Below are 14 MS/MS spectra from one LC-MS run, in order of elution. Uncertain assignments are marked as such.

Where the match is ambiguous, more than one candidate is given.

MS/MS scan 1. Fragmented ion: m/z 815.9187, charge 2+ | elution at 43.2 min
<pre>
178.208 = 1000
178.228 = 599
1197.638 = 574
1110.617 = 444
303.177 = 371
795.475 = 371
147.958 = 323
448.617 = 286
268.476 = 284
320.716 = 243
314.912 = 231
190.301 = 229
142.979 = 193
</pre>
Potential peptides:
- AFSQSSDLIK[GG]HQR - good
Assignments:
| m/z | ion |
|---|---|
| 1197.638 | y9 |
| 1110.617 | y8 |
| 303.177 | y2 |

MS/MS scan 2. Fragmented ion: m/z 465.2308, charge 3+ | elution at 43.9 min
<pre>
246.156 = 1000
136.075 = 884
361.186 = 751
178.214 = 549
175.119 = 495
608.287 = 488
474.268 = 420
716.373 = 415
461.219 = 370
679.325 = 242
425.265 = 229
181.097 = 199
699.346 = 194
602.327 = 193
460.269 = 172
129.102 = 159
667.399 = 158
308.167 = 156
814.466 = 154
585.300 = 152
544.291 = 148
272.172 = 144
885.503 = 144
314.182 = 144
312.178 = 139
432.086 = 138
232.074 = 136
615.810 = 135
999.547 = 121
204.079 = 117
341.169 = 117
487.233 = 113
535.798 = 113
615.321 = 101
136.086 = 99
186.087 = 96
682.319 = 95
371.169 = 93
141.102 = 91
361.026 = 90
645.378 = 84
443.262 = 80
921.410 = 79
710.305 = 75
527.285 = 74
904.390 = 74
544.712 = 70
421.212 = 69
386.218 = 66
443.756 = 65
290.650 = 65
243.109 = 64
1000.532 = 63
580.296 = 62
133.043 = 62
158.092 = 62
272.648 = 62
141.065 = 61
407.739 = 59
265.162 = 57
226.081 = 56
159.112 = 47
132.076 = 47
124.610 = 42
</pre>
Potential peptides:
- YC[Carbamidomethyl]ANAFK[GG]LHR - firm
Assignments:
| m/z | ion |
|---|---|
| 136.075 | immonium Y |
| 175.119 | y1 |
| 425.265 | y3 |
| 667.399 | y4 |
| 814.466 | y5 |
| 885.503 | y6 |
| 312.178 | y2 |
| 615.810 | y9++ |
| 999.547 | y7 |
| 535.798 | y8++ |
| 527.285 | y8-NH3++ |
| 133.043 | immonium C(cam) |
| 158.092 | y1-NH3 |
| 407.739 | y5++ |

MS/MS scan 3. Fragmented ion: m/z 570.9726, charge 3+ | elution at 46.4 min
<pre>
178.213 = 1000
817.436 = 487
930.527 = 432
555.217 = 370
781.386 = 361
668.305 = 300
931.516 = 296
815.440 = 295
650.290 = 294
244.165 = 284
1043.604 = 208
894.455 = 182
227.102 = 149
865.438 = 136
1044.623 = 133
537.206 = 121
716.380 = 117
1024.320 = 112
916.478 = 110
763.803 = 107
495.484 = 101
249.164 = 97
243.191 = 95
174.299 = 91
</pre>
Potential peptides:
- HSENSLLLTK[GG]TEPK - good
Assignments:
| m/z | ion |
|---|---|
| 817.436 | y6 |
| 930.527 | y7 |
| 555.217 | b5 |
| 781.386 | b7 |
| 668.305 | b6 |
| 650.290 | b6-H2O |
| 244.165 | y2 |
| 1043.604 | y8 |
| 894.455 | b8 |
| 227.102 | int. EP |
| 537.206 | b5-H2O |
| 716.380 | y5 |

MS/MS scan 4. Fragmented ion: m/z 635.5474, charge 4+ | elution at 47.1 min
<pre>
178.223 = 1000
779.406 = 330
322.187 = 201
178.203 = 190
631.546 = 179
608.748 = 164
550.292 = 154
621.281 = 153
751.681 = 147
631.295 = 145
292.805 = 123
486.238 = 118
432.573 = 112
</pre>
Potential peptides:
- TAADKDRGEEDADGSK[GG]TQDLFR - speculative
- TAADK[GG]DRGEEDADGSKTQDLFR - speculative
The doubt is over which residue is modified.
Assignments (first sequence):
| m/z | ion |
|---|---|
| 779.406 | y6 |
| 322.187 | y2 |
| 631.546 | precursor-NH3++++ isotope |
| 550.292 | y4 |
| 621.281 | b17+++ |
| 631.295 | precursor-NH3++++ |

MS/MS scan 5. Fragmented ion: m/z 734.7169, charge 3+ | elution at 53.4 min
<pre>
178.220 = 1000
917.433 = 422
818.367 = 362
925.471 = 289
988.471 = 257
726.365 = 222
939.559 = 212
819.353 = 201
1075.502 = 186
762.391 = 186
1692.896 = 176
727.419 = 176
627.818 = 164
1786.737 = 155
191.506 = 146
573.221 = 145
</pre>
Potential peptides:
- AAQK[GG]TLLVSTSAVDNNEAQK - good
Assignments:
| m/z | ion |
|---|---|
| 917.433 | y8 |
| 818.367 | y7 |
| 988.471 | y9 |
| 939.559 | b8 |
| 1075.502 | y10 |
| 727.419 | b6 |

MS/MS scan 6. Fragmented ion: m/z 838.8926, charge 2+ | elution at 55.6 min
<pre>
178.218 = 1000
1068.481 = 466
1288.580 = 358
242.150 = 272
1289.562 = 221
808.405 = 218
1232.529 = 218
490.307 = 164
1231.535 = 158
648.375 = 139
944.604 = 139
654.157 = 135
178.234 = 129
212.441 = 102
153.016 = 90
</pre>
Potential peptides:
- IGAFGYMEC[Carbamidomethyl]SAK[GG]TK - good
- IGAFGYMEC[Carbamidomethyl]SAKTK[GG] - speculative
The doubt is over which residue is modified.
Assignments (first sequence):
| m/z | ion |
|---|---|
| 1068.481 | y8 |
| 1288.580 | y10 |
| 242.150 | b3 |
| 808.405 | y6 |
| 1232.529 | y9 isotope |
| 490.307 | y3 |
| 1231.535 | y9 |
| 648.375 | y5 |

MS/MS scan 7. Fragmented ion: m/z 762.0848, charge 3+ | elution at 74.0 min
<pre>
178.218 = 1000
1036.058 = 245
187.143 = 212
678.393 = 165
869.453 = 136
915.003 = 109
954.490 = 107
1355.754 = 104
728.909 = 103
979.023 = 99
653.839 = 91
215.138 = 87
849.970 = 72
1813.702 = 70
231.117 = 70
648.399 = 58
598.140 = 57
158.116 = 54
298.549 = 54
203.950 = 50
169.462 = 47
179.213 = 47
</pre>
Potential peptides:
- TILEEEITPTIQKLK[GG]EER - tentative
- TILEEEITPTIQK[GG]LKEER - tentative
The doubt is over which residue is modified.
Assignments (first sequence):
| m/z | ion |
|---|---|
| 187.143 | a2 |
| 678.393 | y10++ |
| 1355.754 | y10 |
| 728.909 | y11++ |
| 979.023 | y15++ |
| 215.138 | b2 |
| 849.970 | y13++ |

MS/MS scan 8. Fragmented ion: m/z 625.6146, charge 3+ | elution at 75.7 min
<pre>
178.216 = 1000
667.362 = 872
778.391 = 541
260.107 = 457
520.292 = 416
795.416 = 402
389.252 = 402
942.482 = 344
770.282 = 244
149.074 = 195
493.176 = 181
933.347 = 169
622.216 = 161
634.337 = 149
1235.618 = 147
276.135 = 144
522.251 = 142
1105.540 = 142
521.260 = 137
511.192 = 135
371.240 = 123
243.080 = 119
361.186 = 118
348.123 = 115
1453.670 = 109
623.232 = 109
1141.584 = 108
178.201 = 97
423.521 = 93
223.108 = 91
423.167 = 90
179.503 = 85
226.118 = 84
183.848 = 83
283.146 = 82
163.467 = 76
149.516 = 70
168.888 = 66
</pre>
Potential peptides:
- MQYSMEYFQFMK[GG]K - good
Assignments:
| m/z | ion |
|---|---|
| 667.362 | y4 |
| 778.391 | y5-NH3 |
| 260.107 | b2 |
| 520.292 | y3 |
| 795.416 | y5 |
| 389.252 | y2 |
| 942.482 | y6 |
| 770.282 | b6 |
| 493.176 | b4-NH3 |
| 933.347 | b7 |
| 276.135 | int. FQ |
| 1105.540 | y7 |
| 371.240 | y2-H2O |
| 243.080 | b2-NH3 |
| 348.123 | int. SME |
| 623.232 | b5-H2O |
| 423.167 | b3 |

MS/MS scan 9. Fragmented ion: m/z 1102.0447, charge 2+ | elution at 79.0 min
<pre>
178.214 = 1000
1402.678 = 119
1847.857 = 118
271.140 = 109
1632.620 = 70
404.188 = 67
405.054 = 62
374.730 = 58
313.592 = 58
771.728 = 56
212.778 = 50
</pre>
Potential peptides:
- LK[GG]WMQSELNVEEVVNDR - tentative
Assignments:
| m/z | ion |
|---|---|
| 1402.678 | y12 |
| 1847.857 | y15 |
| 404.188 | y3 |

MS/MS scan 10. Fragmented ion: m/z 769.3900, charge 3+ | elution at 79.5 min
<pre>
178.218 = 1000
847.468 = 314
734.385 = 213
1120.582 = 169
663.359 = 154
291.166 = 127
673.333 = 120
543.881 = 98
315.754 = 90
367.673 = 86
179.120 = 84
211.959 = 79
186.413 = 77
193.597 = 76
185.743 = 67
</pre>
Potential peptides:
- K[GG]QSSQIQNSAC[Carbamidomethyl]ILASWVSGK - good
Assignments:
| m/z | ion |
|---|---|
| 847.468 | y8 |
| 734.385 | y7 |
| 1120.582 | y10 |
| 663.359 | y6 |
| 291.166 | y3 |
| 673.333 | b5 |

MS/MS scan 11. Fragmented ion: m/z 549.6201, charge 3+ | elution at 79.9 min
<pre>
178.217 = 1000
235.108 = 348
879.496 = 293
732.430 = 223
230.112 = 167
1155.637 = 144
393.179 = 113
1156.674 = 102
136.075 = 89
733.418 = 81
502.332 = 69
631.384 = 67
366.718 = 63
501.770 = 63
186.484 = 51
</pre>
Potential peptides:
- DFTQYIFTEK[GG]LK - good
- DFTQYIFTEKLK[GG] - speculative
The doubt is over which residue is modified.
Assignments (first sequence):
| m/z | ion |
|---|---|
| 235.108 | a2 |
| 879.496 | y6 |
| 732.430 | y5 |
| 230.112 | int. TQ |
| 1155.637 | y8 |
| 393.179 | int. TQY |
| 136.075 | immonium Y |
| 502.332 | y3 |
| 631.384 | y4 |
| 366.718 | y5++ |

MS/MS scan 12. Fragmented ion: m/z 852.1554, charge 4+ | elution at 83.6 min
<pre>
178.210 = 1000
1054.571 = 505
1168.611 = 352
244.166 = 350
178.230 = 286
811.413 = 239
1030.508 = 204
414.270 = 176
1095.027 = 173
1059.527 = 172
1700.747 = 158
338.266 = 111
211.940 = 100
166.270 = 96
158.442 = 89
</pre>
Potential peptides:
- VKPEELESFC[Carbamidomethyl]EGGMLDSDTLNPDWK[GG]GIPK - tentative
Assignments:
| m/z | ion |
|---|---|
| 1054.571 | y8 |
| 1168.611 | y9 |
| 244.166 | y2 |
| 811.413 | int. PDWK[GG]GI |
| 414.270 | y4 |
| 1059.527 | b9 |

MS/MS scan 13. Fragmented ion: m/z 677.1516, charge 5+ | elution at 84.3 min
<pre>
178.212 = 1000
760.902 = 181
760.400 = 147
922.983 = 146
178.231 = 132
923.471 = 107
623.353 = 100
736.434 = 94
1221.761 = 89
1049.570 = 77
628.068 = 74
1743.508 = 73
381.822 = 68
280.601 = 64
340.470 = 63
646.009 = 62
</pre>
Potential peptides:
- VVEKDNDVLLHWAPVEEAGDSTQILFSK[GG]K - tentative
- VVEKDNDVLLHWAPVEEAGDSTQILFSKK[GG] - speculative
The doubt is over which residue is modified.
Assignments (first sequence):
| m/z | ion |
|---|---|
| 760.902 | b13++ isotope |
| 760.400 | b13++ |
| 922.983 | b16++ |
| 923.471 | y16-NH3++ |
| 623.353 | y4 |
| 736.434 | y5 |

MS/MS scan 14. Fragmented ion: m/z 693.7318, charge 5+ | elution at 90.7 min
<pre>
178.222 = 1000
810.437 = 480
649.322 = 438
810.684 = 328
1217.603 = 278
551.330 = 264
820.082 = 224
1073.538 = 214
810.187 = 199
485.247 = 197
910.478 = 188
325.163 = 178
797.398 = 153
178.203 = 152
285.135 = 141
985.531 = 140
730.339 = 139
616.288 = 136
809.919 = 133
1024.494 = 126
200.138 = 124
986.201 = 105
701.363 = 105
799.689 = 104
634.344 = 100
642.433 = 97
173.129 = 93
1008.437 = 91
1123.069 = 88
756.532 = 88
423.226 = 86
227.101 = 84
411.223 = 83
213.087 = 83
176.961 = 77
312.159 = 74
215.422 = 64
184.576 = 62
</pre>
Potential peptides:
- HFTVMNYDPDVVLK[GG]QVHC[Carbamidomethyl]EEFIPEFEK - good
Assignments:
| m/z | ion |
|---|---|
| 649.322 | y5 |
| 1073.538 | y16++ |
| 485.247 | b4 |
| 325.163 | y5++ |
| 285.135 | b2 |
| 730.339 | b6 |
| 616.288 | b5 |
| 1008.437 | b8 |
| 1123.069 | y17++ |
| 423.226 | y3 |
| 411.223 | int. PDVV |
| 312.159 | int. PDV |

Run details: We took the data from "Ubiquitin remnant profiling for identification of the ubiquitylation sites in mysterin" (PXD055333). The biological source of the sample is Homo sapiens. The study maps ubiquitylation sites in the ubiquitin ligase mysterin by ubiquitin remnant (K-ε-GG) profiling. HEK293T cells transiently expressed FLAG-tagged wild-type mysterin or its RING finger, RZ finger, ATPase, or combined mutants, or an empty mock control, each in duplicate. Sample conditions: strain: HEK293T; material: cells; extract: K-ε-GG ubiquitin remnant peptide enrichment. Cleavage enzyme: trypsin. Recorded with HCD fragmentation (instrument: Orbitrap Fusion Lumos).